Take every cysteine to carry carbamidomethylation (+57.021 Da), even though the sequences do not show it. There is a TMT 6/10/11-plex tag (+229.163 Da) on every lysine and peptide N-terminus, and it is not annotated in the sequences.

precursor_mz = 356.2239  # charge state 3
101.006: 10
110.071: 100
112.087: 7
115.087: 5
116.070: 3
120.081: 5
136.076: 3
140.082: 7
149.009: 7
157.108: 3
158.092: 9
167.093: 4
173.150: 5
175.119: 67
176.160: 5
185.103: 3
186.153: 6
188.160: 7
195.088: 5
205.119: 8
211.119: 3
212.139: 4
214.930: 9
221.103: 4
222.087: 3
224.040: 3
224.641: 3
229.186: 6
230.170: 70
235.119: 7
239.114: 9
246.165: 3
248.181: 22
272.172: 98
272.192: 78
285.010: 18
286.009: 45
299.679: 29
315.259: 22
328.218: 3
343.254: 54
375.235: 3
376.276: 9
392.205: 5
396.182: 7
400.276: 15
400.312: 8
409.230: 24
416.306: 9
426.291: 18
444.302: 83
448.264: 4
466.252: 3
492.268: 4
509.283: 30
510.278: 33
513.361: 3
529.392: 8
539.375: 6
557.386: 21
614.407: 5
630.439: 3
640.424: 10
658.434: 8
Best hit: ITITHPR [near certain]
Modified residues: only the fixed ones
Chemical formula: C45[13C]4H84N13[15N]O12
Explained intensity: 64%
Bonds covered: 6 of 6
Protein match: Proprotein convertase subtilisin/kexin type 5 (PCSK5, Q92824)
Protein positions: 512-518
Labelled peaks:
101.006: 10 (?)
110.071: 100 (imm(H))
112.087: 7 (imm(R-NH3))
115.087: 5 (?)
116.070: 3 (?)
120.081: 5 (?)
136.076: 3 (?)
140.082: 7 (?)
149.009: 7 (?)
157.108: 3 (y1-H2O)
158.092: 9 (y1-NH3)
167.093: 4 (?)
173.150: 5 (?)
175.119: 67 (y1)
176.160: 5 (?)
185.103: 3 (?)
186.153: 6 (?)
188.160: 7 (?)
195.088: 5 (?)
205.119: 8 (y3++)
211.119: 3 (int(TH-CO))
212.139: 4 (?)
214.930: 9 (?)
221.103: 4 (int(TH-H2O))
222.087: 3 (?)
224.040: 3 (?)
224.641: 3 (?)
229.186: 6 (?)
230.170: 70 (tag ion)
235.119: 7 (int(HP))
239.114: 9 (int(TH))
246.165: 3 (?)
248.181: 22 (?)
272.172: 98 (y2)
272.192: 78 (?)
285.010: 18 (?)
286.009: 45 (?)
299.679: 29 (?)
315.259: 22 (a1)
328.218: 3 (?)
343.254: 54 (b1)
375.235: 3 (?)
376.276: 9 (?)
392.205: 5 (y3-NH3)
396.182: 7 (?)
400.276: 15 (?)
400.312: 8 (?)
409.230: 24 (y3)
416.306: 9 (a2)
426.291: 18 (b2-H2O)
444.302: 83 (b2)
448.264: 4 (?)
466.252: 3 (?)
492.268: 4 (y4-H2O)
509.283: 30 (?)
510.278: 33 (y4)
513.361: 3 (?)
529.392: 8 (a3)
539.375: 6 (b3-H2O)
557.386: 21 (b3)
614.407: 5 (?)
630.439: 3 (a4)
640.424: 10 (b4-H2O)
658.434: 8 (b4)

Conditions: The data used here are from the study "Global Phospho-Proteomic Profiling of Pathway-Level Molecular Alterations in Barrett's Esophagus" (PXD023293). The sample is from Homo sapiens. Biopsies lysed in 8 M urea, homogenized, reduced/alkylated, trypsin digested, TMT-11plex labelled and pooled; offline reverse-phase fractionation (discovery cohort); TiO2 phosphopeptide enrichment; Easy nLC 1200 nanoflow LC on Q Exactive HF-X, HCD; MaxQuant search. The sample: material: esophageal biopsy; multiplexed: Barrett's esophagus, paired adjacent normal and non-Barrett's control biopsies. The digest was prepared with trypsin. Recorded on Q Exactive HF-X. These are deconvoluted peaks, so an ion of higher charge, the precursor included, can appear at its 1+ m/z.